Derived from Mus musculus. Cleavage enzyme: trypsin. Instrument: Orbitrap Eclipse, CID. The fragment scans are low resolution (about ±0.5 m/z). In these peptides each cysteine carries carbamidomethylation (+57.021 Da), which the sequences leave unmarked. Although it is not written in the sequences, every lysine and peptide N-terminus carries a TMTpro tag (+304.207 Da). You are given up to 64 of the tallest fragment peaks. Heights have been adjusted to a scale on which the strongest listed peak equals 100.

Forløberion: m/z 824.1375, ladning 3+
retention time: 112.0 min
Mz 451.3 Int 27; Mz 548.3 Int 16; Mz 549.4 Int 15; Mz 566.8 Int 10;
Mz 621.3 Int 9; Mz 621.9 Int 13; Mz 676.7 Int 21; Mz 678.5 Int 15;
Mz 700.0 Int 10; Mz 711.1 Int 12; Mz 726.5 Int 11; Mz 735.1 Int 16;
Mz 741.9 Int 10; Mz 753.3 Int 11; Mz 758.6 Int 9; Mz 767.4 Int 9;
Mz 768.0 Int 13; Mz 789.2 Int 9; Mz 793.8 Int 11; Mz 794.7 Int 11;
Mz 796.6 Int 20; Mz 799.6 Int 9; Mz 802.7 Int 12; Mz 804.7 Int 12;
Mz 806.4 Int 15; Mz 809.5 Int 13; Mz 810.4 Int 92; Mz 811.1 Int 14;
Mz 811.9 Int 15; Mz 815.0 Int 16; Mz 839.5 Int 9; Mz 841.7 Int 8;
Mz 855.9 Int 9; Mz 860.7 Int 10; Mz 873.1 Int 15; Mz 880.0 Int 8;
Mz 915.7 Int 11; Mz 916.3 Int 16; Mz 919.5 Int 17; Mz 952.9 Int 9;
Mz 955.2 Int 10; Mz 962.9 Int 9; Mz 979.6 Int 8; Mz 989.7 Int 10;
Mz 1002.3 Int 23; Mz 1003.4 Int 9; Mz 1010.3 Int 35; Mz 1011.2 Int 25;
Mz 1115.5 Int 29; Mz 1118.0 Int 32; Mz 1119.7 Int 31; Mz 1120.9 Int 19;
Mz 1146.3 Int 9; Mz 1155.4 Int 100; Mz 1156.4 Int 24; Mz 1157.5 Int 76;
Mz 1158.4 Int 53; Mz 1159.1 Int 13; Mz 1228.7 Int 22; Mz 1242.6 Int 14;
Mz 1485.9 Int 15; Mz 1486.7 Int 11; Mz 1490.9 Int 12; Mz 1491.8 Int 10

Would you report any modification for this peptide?
No modification to report.

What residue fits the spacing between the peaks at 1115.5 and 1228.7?
Gap 113.2: leucine or isoleucine (L/I), residue mass 113.1.

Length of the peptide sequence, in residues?
It contains 12 residues.

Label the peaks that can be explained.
{"451.3": "y1", "548.3": "y2-H2O", "621.9": "y5²⁺", "678.5": "y6²⁺", "735.1": "y7²⁺", "799.6": "y8²⁺", "810.4": "y4", "873.1": "y9²⁺", "880.0": "b9²⁺", "1010.3": "b11²⁺", "1115.5": "b6", "1228.7": "b7"}

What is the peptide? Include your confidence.
NCFFEIIKPFDK (prob. 0.99)

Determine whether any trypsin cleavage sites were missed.
No, none.

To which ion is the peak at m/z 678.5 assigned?
Ion y6²⁺ is the peak at m/z 678.5: the last 6 residues (IKPFDK), charge 2+.

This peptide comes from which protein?
SURP and G-patch domain-containing protein 2 (Sugp2, Q8CH09), residues 406 to 417.